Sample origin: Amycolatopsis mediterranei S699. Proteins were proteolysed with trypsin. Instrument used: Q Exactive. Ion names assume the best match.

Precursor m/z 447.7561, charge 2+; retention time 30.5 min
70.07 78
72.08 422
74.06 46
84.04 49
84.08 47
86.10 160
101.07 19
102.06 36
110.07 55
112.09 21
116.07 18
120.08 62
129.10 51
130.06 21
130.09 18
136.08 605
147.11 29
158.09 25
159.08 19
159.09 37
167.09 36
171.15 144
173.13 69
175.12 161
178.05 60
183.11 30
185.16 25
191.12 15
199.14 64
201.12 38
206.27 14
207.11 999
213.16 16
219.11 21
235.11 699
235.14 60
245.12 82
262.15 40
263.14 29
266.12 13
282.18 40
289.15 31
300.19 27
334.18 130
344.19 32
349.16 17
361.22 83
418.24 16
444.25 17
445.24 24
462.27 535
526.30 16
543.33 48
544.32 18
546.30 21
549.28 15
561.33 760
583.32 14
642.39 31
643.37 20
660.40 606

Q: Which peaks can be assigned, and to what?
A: y1 at 175.12; y2 at 262.15; y3 at 361.22; y4 at 462.27; y5 at 561.33; y6 at 660.40; b2 at 235.11; b3 at 334.18; y1-NH3 at 158.09; y2-NH3 at 245.12; y3-NH3 at 344.19; y4-H2O at 444.25; y4-NH3 at 445.24; y5-H2O at 543.33; y6-H2O at 642.39; y6-NH3 at 643.37; a2 at 207.11; internal VV-CO at 171.15; internal VT-CO at 173.13; internal VT-H2O at 183.11; internal VV at 199.14; internal VT at 201.12; internal YV-CO at 235.14; internal YV at 263.14; internal VVT-H2O at 282.18; internal VVT at 300.19; imm V at 72.08; imm T at 74.06; imm R-NH3 at 112.09; imm Y at 136.08

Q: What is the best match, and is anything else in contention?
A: AYVVTVSR
Confidence in the match: very strong

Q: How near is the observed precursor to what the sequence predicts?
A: The theoretical m/z is 447.7558, which gives an error of +0.6 ppm.

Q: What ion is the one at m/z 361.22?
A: You are looking at y3 at m/z 361.22, which corresponds to the last 3 residues (VSR), charge 1+.